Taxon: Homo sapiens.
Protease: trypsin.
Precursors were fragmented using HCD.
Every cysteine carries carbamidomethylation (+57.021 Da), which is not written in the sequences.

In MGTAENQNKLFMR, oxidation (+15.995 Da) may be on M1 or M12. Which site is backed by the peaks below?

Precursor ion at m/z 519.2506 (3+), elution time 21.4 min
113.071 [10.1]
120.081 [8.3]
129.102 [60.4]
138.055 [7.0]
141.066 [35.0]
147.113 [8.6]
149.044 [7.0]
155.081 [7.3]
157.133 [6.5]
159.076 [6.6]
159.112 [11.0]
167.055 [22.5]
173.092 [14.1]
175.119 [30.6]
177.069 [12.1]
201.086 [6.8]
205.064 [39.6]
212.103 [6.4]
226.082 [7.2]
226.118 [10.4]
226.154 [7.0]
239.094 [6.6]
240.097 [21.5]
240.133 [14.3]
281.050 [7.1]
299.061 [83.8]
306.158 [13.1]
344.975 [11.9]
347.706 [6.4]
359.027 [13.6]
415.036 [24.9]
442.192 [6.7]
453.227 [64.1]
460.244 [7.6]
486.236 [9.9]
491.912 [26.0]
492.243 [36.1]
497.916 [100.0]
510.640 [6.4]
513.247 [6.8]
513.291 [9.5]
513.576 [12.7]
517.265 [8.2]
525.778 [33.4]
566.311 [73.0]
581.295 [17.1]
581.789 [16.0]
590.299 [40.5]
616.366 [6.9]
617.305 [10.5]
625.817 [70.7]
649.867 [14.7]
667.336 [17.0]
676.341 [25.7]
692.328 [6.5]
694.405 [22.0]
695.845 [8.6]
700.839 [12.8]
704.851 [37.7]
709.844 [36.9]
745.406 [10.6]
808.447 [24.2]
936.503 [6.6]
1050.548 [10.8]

It is on M1, making the peptide M(+15.99)GTAENQNKLFMR. y3 at 453.227, y4 at 566.311 and y10++ at 625.817: consistent with M1, not with M12.

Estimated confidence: 99%
Ions assigned: {"imm(F)": 120.081, "b2-CH4SO": 141.066, "TA-H2O internal": 155.081, "GT internal": 159.076, "TA internal": 173.092, "y1": 175.119, "a2": 177.069, "AE internal": 201.086, "b2": 205.064, "y2": 306.158, "y5++": 347.706, "b5-CH4SO": 442.192, "y3": 453.227, "y7-NH3++": 460.244, "prec-CH4SO+++": 497.916, "prec-H2O+++": 513.247, "prec-NH3+++": 513.576, "y8-NH3++": 517.265, "y8++": 525.778, "y4": 566.311, "y9-H2O++": 581.295, "y9-NH3++": 581.789, "y9++": 590.299, "y10-NH3++": 617.305, "y10++": 625.817, "y11-H2O++": 667.336, "y11++": 676.341, "y5": 694.405, "y12-H2O++": 695.845, "y12++": 704.851, "y6": 808.447, "y7": 936.503, "y8": 1050.548}